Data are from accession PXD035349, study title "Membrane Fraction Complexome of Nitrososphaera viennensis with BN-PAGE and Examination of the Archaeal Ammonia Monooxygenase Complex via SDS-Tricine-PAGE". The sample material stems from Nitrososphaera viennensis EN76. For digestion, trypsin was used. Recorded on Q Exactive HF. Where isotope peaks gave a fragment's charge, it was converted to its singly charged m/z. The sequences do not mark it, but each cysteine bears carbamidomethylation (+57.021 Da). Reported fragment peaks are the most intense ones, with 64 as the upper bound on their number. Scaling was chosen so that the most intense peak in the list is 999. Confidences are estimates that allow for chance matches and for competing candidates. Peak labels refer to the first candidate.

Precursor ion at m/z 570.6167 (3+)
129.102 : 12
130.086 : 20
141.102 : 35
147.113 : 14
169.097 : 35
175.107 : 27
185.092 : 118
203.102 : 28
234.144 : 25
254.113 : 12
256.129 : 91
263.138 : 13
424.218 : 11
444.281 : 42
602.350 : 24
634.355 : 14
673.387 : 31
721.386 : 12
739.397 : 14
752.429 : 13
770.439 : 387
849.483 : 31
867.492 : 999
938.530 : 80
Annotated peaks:
  129.102 y1-H2O
  130.086 y1-NH3
  147.113 y1
  234.144 y2
  263.138 a2
Interpretation: [Delta:H(2)C(2)]-YTDQADASGNKVTVSK
Estimated confidence: 35%
Lower-ranked matches: something unlisted (65%)
Measured neutral mass: 1708.828 Da